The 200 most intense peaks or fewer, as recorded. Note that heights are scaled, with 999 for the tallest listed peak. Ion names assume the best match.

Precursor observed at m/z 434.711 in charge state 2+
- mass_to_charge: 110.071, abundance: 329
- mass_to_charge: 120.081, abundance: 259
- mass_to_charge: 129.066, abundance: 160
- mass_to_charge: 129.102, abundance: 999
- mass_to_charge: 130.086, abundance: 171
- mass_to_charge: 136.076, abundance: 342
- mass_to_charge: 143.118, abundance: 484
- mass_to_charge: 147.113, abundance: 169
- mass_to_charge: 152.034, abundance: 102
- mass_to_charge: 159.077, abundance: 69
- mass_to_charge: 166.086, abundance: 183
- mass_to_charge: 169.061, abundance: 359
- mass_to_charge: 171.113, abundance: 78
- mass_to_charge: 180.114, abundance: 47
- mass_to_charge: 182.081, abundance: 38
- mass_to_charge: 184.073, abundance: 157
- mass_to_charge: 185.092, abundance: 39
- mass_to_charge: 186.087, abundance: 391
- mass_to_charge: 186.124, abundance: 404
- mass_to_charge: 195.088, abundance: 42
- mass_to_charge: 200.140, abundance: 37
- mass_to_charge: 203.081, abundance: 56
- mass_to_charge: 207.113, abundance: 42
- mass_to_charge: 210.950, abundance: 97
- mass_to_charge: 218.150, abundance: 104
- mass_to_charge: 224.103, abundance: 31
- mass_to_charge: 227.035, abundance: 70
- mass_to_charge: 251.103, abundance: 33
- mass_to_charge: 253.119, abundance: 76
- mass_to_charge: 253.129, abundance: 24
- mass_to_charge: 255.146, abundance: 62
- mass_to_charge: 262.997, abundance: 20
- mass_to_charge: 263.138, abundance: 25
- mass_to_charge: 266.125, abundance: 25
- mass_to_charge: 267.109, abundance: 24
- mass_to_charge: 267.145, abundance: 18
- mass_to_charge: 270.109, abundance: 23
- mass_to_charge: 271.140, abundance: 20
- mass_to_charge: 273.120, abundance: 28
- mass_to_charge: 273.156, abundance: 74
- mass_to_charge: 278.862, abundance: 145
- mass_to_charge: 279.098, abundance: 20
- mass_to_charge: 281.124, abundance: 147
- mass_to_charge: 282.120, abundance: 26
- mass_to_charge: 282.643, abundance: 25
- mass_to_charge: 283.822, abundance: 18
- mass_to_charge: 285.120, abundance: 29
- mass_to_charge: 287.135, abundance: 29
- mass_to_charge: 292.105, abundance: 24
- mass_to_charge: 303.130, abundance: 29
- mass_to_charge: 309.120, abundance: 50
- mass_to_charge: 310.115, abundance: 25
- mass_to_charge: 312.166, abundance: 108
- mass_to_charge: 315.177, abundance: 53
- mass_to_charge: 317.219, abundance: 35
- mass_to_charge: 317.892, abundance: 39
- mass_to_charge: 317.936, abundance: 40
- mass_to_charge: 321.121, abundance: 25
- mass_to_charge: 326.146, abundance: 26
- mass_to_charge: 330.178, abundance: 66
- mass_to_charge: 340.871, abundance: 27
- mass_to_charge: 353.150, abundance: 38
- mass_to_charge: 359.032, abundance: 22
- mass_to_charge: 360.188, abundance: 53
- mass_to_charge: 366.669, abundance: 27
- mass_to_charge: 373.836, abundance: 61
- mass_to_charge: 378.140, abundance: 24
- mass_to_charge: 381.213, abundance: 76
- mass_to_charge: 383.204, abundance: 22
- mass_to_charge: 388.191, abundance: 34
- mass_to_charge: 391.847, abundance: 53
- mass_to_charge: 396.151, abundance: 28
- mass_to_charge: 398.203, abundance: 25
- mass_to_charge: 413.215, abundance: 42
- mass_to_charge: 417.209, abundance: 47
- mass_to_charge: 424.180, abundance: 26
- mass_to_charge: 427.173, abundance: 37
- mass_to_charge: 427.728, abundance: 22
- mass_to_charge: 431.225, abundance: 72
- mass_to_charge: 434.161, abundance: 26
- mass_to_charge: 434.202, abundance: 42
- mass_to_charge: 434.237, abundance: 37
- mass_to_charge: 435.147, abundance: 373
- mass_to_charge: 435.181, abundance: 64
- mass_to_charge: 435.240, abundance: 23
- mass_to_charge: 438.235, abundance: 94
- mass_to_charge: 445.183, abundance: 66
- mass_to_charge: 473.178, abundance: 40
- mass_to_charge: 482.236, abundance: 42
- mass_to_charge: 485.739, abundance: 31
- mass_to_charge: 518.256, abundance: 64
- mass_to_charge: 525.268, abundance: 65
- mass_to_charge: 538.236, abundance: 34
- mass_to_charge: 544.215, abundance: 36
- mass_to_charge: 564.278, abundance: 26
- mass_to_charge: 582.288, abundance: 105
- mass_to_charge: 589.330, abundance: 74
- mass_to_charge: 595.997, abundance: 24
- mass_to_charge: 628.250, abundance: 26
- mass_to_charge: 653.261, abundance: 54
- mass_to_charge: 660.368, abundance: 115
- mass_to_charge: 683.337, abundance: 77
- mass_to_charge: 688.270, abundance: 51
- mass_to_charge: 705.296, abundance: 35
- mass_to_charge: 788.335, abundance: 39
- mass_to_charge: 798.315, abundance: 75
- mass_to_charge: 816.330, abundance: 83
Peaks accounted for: 166.086 y1 +F; 253.119 y2 +S; 381.213 y3 +K; 438.235 y4 +G; 525.268 y5 +S; 263.138 y5^2; 582.288 y6 +G; 683.337 y7 +T; 186.087 b2 +GQ; 287.135 b3 +T; 564.278 y6-H2O; 282.643 y6-H2O^2; 169.061 b2-NH3; 270.109 b3-NH3; 326.146 b4-H2O; 255.146 internal SGK-H2O; 273.156 internal SGK; 303.130 internal TGSG; 330.178 internal GSGK; 360.188 internal SGKS; 120.081 imm. F
Hits:
1. GQTGSGKSF, almost certain
Mods: none
Theoretical neutral mass: 867.4086 Da
Matched intensity: 23%
Bonds covered: 7 of 8
Order taken from the database: G1-Q2

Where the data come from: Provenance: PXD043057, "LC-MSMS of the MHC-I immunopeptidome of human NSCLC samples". In terms of species, the sample is from Homo sapiens. Recorded for this sample: material: lung tumor tissue; clinical group: non-small cell lung carcinoma; extract: MHC class I immunoprecipitation (W6/32), eluted peptides. The peptides were measured without protease digestion. The mass spectrometer was orbitrap.